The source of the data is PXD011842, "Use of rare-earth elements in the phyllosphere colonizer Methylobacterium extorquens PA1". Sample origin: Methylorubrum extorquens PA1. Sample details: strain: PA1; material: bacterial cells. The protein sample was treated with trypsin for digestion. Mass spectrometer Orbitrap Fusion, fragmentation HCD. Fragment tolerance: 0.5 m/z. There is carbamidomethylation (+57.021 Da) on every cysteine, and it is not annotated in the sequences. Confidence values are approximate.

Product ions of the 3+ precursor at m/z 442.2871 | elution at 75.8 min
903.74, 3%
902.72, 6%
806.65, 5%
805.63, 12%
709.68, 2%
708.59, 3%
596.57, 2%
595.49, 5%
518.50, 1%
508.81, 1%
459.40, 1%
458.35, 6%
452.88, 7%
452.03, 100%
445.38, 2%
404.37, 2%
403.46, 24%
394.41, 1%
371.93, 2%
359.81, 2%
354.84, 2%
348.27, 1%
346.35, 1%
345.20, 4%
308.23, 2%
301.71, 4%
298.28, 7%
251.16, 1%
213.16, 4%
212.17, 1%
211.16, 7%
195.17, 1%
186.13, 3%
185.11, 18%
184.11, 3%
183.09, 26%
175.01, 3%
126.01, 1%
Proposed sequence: LVPLPPLHIGLR (0.99)
Mods: none | Chemical formula: C64H109N17O13 | Calculated mass: 1323.8391 Da | Mass error: +0.3 ppm | Explained intensity: 77% | Backbone bonds with an ion: 8 of 11 | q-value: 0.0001 | Measured neutral mass: 1323.839 Da | Order not shown by the fragments: L1-V2, P3-L4, G10-L11
Fragment matches:
175.01 y1
345.20 y3
458.35 y4
595.49 y5
298.28 y5^2
708.59 y6
354.84 y6^2
805.63 y7
403.46 y7^2
902.72 y8
452.03 y8^2
301.71 y8^3
371.93 y10^3
213.16 b2
185.11 a2
459.40 y4 13C
596.57 y5 13C
709.68 y6 13C
806.65 y7 13C
903.74 y8 13C